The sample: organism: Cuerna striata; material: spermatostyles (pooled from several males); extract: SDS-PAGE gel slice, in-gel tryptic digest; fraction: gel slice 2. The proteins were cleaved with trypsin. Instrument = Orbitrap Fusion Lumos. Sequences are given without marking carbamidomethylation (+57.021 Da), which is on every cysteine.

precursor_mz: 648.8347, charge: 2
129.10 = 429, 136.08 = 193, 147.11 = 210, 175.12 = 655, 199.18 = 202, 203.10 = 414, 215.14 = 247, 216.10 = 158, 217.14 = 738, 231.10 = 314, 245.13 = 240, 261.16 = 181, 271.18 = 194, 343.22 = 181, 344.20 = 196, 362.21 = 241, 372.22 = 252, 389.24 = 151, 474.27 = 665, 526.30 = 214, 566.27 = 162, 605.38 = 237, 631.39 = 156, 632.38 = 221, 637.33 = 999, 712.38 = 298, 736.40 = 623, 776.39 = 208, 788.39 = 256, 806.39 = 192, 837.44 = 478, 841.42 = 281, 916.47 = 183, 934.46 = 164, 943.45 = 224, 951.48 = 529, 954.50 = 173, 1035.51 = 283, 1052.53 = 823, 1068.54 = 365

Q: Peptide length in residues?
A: 11 amino acid residues.

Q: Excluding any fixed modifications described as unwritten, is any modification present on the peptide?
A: The answer is no.

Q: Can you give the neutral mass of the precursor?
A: The expression (m/z − 1.00728) × 2 evaluates to 1295.655 Da.

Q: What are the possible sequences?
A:
* MLTNTVYPTTR	99%

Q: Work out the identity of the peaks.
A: 136.08 (imm(Y)), 175.12 (y1), 203.10 (int TT), 215.14 (int LT), 216.10 (int TN), 217.14 (a2), 245.13 (b2), 474.27 (y4), 637.33 (y5), 736.40 (y6), 837.44 (y7), 934.46 (y8-NH3), 951.48 (y8), 1035.51 (y9-NH3), 1052.53 (y9)
Likely also present: TENLEWHLEK, charge 2, m/z 649.82; its peaks: 147.11 (y1), 231.10 (b2), 389.24 (y3), 526.30 (y4), 712.38 (y5), 841.42 (y6), 954.50 (y7), 1068.54 (y8)